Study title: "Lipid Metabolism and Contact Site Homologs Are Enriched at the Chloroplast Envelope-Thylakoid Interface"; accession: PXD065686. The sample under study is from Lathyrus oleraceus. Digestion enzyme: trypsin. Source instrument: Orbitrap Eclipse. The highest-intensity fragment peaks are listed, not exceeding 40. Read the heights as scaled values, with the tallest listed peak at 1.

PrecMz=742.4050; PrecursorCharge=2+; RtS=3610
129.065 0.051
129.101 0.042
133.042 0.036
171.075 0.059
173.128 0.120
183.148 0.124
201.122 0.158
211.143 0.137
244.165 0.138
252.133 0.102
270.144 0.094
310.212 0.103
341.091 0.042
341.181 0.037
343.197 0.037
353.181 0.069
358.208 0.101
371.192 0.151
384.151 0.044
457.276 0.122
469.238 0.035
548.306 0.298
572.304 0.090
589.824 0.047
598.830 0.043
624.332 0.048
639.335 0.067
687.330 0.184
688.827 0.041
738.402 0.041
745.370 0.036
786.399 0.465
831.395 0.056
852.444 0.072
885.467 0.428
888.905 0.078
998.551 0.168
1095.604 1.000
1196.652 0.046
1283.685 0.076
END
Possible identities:
* LSSTPLVVDDVNPK (0.99)
Chemical formula: C65H110N16O23; Bond coverage: 11 of 13; From protein: Uncharacterized protein (KIW84_070139, A0A9D4ZU21); Organism: Pisum sativum; Order taken from the database: L1-S2, P13-K14
Identified fragments: {"y10": 1095.60, "y7": 786.40, "y8": 885.47, "y10^2": 548.31, "y6": 687.33, "y9": 998.55, "b2": 201.12, "b4-18": 371.19, "y2": 244.17, "internal PL": 211.14, "internal PL-28": 183.15, "y4": 457.28, "a2": 173.13, "internal PLV": 310.21, "y3": 358.21, "b3-18": 270.14, "y5": 572.30, "y12": 1283.69, "internal PLVVDD": 639.34, "y11-18^2": 589.82, "y11": 1196.65, "y11^2": 598.83, "y1-18": 129.10, "y3-17": 341.18}